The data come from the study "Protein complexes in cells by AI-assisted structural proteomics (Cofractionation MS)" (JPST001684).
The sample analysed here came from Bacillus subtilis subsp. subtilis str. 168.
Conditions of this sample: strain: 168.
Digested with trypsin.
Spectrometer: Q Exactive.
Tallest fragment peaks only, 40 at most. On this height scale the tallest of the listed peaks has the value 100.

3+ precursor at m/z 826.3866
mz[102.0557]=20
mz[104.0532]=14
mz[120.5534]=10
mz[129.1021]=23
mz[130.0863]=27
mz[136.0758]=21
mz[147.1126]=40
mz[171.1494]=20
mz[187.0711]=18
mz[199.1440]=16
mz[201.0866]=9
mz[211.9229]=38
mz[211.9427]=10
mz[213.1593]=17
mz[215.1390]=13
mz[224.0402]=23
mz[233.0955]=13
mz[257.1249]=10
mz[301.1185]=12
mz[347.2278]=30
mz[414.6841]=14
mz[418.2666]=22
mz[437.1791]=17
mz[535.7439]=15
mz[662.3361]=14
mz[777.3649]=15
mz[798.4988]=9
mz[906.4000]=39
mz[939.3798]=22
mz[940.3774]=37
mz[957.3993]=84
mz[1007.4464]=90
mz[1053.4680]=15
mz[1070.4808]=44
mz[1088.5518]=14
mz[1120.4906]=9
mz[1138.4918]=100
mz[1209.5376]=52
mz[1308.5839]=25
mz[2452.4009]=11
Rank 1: QQNTANNGEIVVAMTEDDEATVK (99%)
PTMs: none
Calculated mass: 2476.1388 Da
Explained intensity: 80%
Bond coverage: 13 of 22
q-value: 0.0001
Observed mass: 2476.138 Da
Residues the ladder does not order: N3-E9, D18-E19, T21-V22
Ions assigned:
1138.49  y10
1007.45  y9
957.40  b9
1209.54  y11
1070.48  b10
147.11  y1
906.40  y8
940.38  b9-NH3
347.23  y3
130.09  y1-NH3
1308.58  y12
129.10  y1-H2O
939.38  b9-H2O
418.27  y4
102.06  Imm-E
171.15  internal VV-CO
187.07  internal GE
213.16  internal IV
199.14  internal VV
1053.47  b10-NH3
777.36  y7
662.34  y6
104.05  Imm-M
233.10  internal MT
257.12  b2
201.09  internal EA
1120.49  y10-H2O